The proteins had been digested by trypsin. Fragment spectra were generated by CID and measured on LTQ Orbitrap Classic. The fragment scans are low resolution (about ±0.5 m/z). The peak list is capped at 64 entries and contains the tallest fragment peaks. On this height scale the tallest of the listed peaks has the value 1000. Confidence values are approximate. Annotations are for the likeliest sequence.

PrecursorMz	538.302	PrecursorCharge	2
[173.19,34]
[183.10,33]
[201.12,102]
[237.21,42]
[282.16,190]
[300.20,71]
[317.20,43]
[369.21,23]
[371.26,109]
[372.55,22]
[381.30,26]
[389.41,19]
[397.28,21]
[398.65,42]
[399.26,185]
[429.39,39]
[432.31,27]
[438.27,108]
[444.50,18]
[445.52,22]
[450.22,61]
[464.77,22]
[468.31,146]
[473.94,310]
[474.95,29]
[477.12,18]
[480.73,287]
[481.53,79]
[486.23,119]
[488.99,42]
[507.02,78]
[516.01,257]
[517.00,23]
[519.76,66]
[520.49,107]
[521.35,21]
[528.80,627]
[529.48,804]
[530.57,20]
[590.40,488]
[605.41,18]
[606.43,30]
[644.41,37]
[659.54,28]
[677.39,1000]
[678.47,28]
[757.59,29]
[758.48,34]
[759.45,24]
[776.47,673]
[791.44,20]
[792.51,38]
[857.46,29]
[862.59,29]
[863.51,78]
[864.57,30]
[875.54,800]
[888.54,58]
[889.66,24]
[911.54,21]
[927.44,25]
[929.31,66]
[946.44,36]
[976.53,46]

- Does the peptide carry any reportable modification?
  No modifications to list.

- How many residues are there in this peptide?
  11 residues.

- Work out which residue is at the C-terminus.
  Lysine, i.e. K.

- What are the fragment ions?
  y3: 317.20
y4: 432.31
y6: 590.40
y7: 677.39
y8: 776.47
y9: 875.54
y9^2: 438.27
y10: 976.53
b2: 201.12
b4: 399.26
b5: 486.23
b7: 644.41
y8-H2O: 758.48
y9-H2O: 857.46
b2-H2O: 183.10
b3-H2O: 282.16
b4-H2O: 381.30
b5-H2O: 468.31
b10-H2O: 911.54
a2: 173.19
a4: 371.26
prec-H2O^2: 529.48
y7 13C: 678.47

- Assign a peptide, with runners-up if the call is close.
  VTVVSGTDGLK
P(correct): 0.99
Runners-up: none in contention